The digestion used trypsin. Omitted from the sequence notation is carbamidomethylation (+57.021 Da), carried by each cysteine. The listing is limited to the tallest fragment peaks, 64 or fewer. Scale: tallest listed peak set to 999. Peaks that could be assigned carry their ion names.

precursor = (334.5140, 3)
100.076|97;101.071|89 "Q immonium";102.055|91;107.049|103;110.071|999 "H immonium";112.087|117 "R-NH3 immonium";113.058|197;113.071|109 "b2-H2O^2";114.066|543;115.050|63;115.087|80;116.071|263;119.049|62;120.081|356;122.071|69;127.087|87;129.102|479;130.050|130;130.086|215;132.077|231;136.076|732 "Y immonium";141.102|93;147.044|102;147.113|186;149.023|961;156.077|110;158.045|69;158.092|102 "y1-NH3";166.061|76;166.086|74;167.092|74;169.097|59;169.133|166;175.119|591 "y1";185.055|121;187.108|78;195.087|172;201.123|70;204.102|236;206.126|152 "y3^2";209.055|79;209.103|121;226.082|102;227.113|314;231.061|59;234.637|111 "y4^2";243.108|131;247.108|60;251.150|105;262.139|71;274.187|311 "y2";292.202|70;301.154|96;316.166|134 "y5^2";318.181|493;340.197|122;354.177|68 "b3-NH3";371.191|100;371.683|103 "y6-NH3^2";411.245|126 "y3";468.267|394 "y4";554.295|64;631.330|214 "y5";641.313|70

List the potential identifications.
- KNQYGHVR [high]